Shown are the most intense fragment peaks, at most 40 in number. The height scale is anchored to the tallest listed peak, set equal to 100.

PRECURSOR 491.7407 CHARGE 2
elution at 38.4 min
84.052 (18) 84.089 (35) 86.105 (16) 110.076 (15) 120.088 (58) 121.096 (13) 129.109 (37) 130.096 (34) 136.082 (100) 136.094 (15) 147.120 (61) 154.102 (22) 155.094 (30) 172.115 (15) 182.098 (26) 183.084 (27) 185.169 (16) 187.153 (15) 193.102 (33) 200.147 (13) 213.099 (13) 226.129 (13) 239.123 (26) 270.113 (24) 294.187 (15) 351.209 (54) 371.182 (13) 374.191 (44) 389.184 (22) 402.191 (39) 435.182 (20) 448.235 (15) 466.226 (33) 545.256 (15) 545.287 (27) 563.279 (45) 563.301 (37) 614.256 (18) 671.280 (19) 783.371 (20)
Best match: QAGYPN(deam)GFK, 99%
Mods: deamidation on N6 | Bonds covered: 5 of 8 | Order taken from the database: Q1-A2, G3-Y4, F8-K9
What each peak is: {"a2": 172.12, "b2-H2O": 182.10, "b2-NH3": 183.08, "b3-H2O": 239.12, "int. PN(deam)G": 270.11, "y2": 294.19, "y3": 351.21, "int. AGYP": 389.18, "b4-H2O": 402.19, "y4": 466.23, "y5": 563.28, "b6-H2O": 614.26, "b7-H2O": 671.28, "y7": 783.37}

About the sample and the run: Recorded for this sample: organism: Helicobacter pylori. Protease: trypsin.